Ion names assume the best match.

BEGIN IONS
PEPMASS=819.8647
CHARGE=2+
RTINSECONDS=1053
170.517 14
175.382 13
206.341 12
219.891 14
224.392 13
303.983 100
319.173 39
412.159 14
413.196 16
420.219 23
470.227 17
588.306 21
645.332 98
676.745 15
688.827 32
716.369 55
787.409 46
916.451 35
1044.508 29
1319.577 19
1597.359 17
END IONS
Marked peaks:
645.332: y7
716.369: y8
787.409: y9
319.173: y3
916.451: y10
1044.508: y11
420.219: y4
588.306: y6
Plausible peptides: {"ATM[+15.9949]QM[+15.9949]QEAAGPATSGR": "99%"}
Modifications: oxidation on M3 and oxidation on M5; Chemical formula: C63H107N21O26S2; Explained intensity: 54%; Backbone bonds with an ion: 8 of 15; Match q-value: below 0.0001; Source protein: Rho GTPase-activating protein 36 (ARHGAP36, A7MB27); Taxon: Bos taurus; Neutral mass: 1637.715 Da; Residues the ladder does not order: A1-M5, P11-A12, S14-R16

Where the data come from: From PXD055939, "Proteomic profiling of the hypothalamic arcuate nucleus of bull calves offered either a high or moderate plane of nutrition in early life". Organism of origin: Bos taurus. Proteolysis was carried out with trypsin. Instrument used: Q Exactive HF. Fragmentation used: HCD.